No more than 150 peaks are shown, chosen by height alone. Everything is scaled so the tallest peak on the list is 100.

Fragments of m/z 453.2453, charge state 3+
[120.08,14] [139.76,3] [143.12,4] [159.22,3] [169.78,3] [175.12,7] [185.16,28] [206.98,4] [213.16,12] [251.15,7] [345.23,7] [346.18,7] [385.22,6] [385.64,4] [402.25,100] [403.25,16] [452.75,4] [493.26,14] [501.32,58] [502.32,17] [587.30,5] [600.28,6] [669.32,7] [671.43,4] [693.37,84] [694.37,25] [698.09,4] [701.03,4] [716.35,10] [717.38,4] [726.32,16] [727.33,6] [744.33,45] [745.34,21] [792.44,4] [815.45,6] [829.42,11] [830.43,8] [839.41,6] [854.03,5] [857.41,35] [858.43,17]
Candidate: LHSDFSGLVGGLR (confident, 99%)
Monoisotopic mass: 1356.7150 Da
Mass error: -0.7 ppm
Intensity explained: 69%
Taxon: Ferrimicrobium acidiphilum
Precursor neutral mass: 1356.714 Da
Fragment assignments: 402.25: y4; 501.32: y5; 744.33: b7; 857.41: b8; 185.16: int. LV-CO; 745.34: b7 13C; 502.32: y5 13C; 858.43: b8 13C; 726.32: b7-H2O; 403.25: y4 13C; 120.08: immonium F; 213.16: int. LV; 829.42: a8; 830.43: a8 13C; 251.15: b2; 345.23: y3; 175.12: y1; 727.33: b7-H2O 13C; 600.28: b5; 385.22: y4-NH3; 839.41: b8-H2O; 671.43: y7

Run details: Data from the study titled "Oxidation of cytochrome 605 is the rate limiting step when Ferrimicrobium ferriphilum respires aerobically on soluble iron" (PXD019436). Species sampled: Ferrimicrobium acidiphilum DSM 19497. Recorded for this sample: strain: DSM 19497; material: cells. Peptides were produced with trypsin as the protease. Fragmentation was carried out by HCD, with Orbitrap Fusion as the instrument.